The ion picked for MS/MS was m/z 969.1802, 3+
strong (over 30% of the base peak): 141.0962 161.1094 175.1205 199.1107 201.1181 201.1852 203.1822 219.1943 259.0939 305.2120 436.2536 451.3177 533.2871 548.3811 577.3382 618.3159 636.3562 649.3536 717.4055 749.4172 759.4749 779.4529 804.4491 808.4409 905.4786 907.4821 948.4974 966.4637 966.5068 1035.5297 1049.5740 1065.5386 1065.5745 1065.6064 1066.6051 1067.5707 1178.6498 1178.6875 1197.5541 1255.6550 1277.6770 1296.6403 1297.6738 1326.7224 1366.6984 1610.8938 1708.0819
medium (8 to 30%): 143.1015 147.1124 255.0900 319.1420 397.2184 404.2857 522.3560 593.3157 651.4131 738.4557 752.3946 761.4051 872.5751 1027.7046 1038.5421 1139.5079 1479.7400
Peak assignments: 175.1205 (y1); 305.2120 (tag ion); 404.2857 (b1); 808.4409 (b5); 905.4786 (y8); 948.4974 (b7-H2O); 966.5068 (b7); 1065.5745 (b8); 1178.6498 (b9); 1197.5541 (y10); 1296.6403 (y11); 1479.7400 (b12-NH3)
Likeliest peptide: [+304.2054]-VSSTETGVIFGNIVYETSSNVLER [high, 90%]
Modifications: an iTRAQ 8-plex tag on the N-terminus | Chemical formula: C120[13C]7H205N32[15N]O44 | Calculated monoisotopic mass: 2904.5023 Da | Explained intensity: 21% | Backbone bonds with an ion: 9 of 23 | Order taken from the database: S2-E5, T6-G7, F10-I13, Y15-E16, T17-E23

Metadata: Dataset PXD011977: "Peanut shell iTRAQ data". The material is from Arachis hypogaea. The sample: run type: fraction series; material: shell; extract: high-pH reversed-phase peptide fraction; itraq channels: mixed treatment conditions. Proteolysis was carried out with trypsin. Acquisition was done on TripleTOF 5600.